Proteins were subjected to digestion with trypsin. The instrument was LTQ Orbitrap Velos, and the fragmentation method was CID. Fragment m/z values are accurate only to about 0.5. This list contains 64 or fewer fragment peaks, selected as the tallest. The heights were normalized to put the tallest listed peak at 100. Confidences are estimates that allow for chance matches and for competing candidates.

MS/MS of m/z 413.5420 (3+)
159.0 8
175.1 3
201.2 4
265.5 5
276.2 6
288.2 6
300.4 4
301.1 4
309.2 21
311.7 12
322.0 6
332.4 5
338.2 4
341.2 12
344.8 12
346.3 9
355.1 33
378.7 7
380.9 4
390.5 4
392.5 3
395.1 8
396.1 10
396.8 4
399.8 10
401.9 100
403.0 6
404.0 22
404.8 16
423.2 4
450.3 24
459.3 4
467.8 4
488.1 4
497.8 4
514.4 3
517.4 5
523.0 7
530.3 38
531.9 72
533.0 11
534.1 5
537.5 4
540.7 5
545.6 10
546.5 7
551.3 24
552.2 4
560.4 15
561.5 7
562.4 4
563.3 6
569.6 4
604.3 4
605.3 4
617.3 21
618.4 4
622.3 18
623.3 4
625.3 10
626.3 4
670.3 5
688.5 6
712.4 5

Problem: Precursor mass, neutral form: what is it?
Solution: Result 1237.604 Da; calc: (m/z − 1.00728) × 3.

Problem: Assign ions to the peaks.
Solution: 175.1 = y1, 288.2 = y2, 530.3 = y4, 617.3 = y5, 309.2 = y5^2, 344.8 = y6^2, 459.3 = y8^2, 159.0 = b2, 423.2 = b4, 551.3 = b5, 622.3 = b6, 311.7 = b6^2, 355.1 = b7^2, 399.8 = y7-H2O^2, 450.3 = y8-H2O^2, 531.9 = y9-H2O^2, 560.4 = y10-H2O^2, 604.3 = b6-H2O, 346.3 = b7-H2O^2, 395.1 = a4, 552.2 = b5+i, 618.4 = y5+i, 623.3 = b6+i

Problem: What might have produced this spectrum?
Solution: TGYTQASQNIR - very high

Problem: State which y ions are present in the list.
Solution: y1, y2, y4, y5, y6 and y8.

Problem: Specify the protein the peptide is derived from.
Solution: Pancreatic triacylglycerol lipase (PNLIP, P00591), residues 113 to 123; the same sequence is also encoded elsewhere (other genes: 4).